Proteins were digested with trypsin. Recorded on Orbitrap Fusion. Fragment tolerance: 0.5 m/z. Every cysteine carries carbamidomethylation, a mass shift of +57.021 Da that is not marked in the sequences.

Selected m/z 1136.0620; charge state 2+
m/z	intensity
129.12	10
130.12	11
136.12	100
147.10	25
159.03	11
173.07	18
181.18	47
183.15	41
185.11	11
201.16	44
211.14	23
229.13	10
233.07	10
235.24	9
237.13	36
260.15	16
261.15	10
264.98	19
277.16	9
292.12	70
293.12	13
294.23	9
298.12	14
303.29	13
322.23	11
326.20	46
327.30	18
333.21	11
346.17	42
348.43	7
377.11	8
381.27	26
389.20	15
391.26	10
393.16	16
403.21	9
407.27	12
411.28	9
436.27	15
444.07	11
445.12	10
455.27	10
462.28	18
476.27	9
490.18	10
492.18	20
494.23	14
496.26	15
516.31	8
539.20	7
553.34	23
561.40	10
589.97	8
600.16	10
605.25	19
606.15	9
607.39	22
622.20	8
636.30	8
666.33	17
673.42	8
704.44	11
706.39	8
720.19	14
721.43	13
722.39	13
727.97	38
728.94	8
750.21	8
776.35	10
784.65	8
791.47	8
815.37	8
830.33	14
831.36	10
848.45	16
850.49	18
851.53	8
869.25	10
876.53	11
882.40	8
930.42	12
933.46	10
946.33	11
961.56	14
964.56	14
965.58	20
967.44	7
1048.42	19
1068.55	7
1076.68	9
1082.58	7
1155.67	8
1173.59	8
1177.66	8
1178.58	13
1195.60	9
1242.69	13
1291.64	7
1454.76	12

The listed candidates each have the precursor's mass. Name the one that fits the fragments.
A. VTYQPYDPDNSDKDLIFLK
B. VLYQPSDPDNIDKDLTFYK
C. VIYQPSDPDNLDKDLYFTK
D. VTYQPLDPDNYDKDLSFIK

D (VTYQPLDPDNYDKDLSFIK). Matching b and y ions: 7 for A, 2 for B, 2 for C and 14 for D.

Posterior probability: 99%
Annotated peaks:
y1	147.10
y2	260.15
y3	407.27
y4	494.23
y5	607.39
y6	722.39
y7	850.49
y8	965.58
y10	1242.69
y12	1454.76
y12++	727.97
b2	201.16
b4	492.18
y1-H2O	129.12
y1-NH3	130.12
y3-H2O	389.20
y4-H2O	476.27
y6-H2O	704.44
b2-H2O	183.15
b3-H2O	346.17
a2	173.07
imm(Y)	136.12
y7 isotope	851.53